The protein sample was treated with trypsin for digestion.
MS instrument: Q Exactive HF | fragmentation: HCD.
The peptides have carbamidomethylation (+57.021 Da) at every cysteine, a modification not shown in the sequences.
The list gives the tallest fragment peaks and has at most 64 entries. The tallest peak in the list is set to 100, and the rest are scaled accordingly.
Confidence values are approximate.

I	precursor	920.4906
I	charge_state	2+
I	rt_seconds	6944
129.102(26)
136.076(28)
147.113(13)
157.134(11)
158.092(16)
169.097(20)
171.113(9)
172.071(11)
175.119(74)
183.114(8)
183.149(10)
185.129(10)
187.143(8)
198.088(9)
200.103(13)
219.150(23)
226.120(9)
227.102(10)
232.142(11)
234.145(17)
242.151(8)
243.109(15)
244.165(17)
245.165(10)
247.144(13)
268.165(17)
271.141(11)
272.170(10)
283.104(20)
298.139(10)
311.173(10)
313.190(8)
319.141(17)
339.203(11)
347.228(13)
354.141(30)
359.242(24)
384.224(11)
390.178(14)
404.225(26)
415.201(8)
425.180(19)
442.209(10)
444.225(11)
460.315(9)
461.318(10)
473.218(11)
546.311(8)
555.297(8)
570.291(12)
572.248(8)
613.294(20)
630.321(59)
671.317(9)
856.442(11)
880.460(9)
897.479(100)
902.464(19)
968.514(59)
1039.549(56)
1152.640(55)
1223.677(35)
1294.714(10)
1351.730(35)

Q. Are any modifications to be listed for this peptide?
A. None.

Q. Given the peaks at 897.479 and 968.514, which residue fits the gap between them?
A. The peaks are 71.035 apart, matching alanine (A) with residue mass 71.037.

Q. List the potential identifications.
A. VFGNAGAALAAPAVPEATGR
Probability: 99%

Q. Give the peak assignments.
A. 175.119 [y1], 232.142 [y2], 404.225 [y4], 630.321 [y6], 897.479 [y9], 968.514 [y10], 1039.549 [y11], 1152.640 [y12], 1223.677 [y13], 1294.714 [y14], 1351.730 [y15], 247.144 [b2], 158.092 [y1-NH3], 613.294 [y6-NH3], 880.460 [y9-NH3], 671.317 [b8-NH3], 219.150 [a2], 157.134 [internal AL-CO], 169.097 [internal AP], 171.113 [internal AV], 172.071 [internal GN], 185.129 [internal AL], 200.103 [internal AGA], 227.102 [internal PE], 243.109 [internal GNA], 268.165 [internal PAV], 271.141 [internal AGAA], 298.139 [internal PEA], 311.173 [internal AAPA], 319.141 [internal FGN], 339.203 [internal APAV], 390.178 [internal FGNA]

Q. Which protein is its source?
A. Flagellar associated protein (CHLRE_12g518050v5, A0A2K3D3W4), residues 1319 to 1338.

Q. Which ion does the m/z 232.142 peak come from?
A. The ion at m/z 232.142 is y2, corresponding to the last 2 residues (GR), charge 1+.